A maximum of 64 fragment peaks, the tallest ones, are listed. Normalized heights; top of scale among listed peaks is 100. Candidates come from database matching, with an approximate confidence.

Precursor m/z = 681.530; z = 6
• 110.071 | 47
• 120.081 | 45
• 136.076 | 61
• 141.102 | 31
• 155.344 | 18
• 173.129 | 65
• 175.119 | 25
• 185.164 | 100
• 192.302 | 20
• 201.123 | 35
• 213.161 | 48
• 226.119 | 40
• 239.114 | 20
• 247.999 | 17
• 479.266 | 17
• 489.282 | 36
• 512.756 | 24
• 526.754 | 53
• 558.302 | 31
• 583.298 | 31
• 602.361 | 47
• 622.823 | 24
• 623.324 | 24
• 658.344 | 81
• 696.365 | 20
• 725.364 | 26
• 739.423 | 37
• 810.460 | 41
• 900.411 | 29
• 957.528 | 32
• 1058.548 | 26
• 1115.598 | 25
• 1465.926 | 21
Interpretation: VLPAGLFAHTPC(+57.02)LVGLSLTHNQLETVAEGTFAHLSNLR
Match probability: 0.90
Molecular formula: C183H291N51O53S | Theoretical neutral mass: 4083.1364 Da | Matched intensity: 68% | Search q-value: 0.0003 | Species: Homo sapiens | Precursor neutral mass: 4083.136 Da
Fragment ions: [(175.119, "y1+"), (489.282, "y4+"), (602.361, "y5+"), (739.423, "y6+"), (810.460, "y7+"), (957.528, "y8+"), (479.266, "y8++"), (1115.598, "y10+"), (558.302, "y10++"), (622.823, "y11++"), (658.344, "y12++"), (213.161, "b2+"), (185.164, "a2+"), (173.129, "internal-LS-CO"), (201.123, "internal-LS"), (226.119, "internal-PAG"), (239.114, "internal-HT"), (110.071, "immonium H"), (120.081, "immonium F"), (623.324, "y11++ iso1")]

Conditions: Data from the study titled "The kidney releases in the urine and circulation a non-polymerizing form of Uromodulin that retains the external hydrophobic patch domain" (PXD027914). The biological source of the sample is Homo sapiens. The sample: material: urine; method: Orbitrap Exploris 480, FAIMS 3 compensation voltages, 180 min gradient. The enzyme used for digestion was trypsin. Fragmented using HCD.